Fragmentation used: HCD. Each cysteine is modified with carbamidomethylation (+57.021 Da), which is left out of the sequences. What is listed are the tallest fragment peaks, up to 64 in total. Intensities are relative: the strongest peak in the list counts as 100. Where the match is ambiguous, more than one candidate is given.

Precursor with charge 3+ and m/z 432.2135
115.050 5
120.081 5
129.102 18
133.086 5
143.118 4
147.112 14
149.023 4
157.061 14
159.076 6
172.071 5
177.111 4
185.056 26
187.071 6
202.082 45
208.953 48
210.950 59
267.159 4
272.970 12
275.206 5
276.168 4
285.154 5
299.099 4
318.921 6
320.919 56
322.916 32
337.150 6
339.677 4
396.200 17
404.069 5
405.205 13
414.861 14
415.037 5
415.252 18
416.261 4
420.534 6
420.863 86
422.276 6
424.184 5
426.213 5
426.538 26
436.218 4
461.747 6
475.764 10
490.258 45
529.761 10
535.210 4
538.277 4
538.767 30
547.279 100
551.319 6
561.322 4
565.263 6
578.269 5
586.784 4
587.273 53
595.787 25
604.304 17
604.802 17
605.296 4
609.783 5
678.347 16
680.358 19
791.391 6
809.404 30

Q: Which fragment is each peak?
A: 147.11 is y1+ +K; 275.21 is y2+ +K; 422.28 is y3+ +F; 551.32 is y4+ +E; 680.36 is y5+ +E; 809.40 is y6+ +E; 405.21 is y6++; 461.75 is y7++ +L; 490.26 is y8++ +G; 547.28 is y9++ +N; 604.30 is y10++ +N; 202.08 is b2+ +SN; 129.10 is y1-H2O+; 267.16 is y4-H2O++; 791.39 is y6-H2O+; 396.20 is y6-H2O++; 538.28 is y9-H2O++; 538.77 is y9-NH3++; 595.79 is y10-NH3++; 185.06 is b2-NH3+; 299.10 is b3-NH3+; 426.21 is precursor-H2O+++; 426.54 is precursor-NH3+++; 172.07 is NG internal; 276.17 is FK internal; 285.15 is NGL internal; 120.08 is immonium F; 604.80 is y10++ M+1

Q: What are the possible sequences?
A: SNNGLEEEFKK (confidence 99%)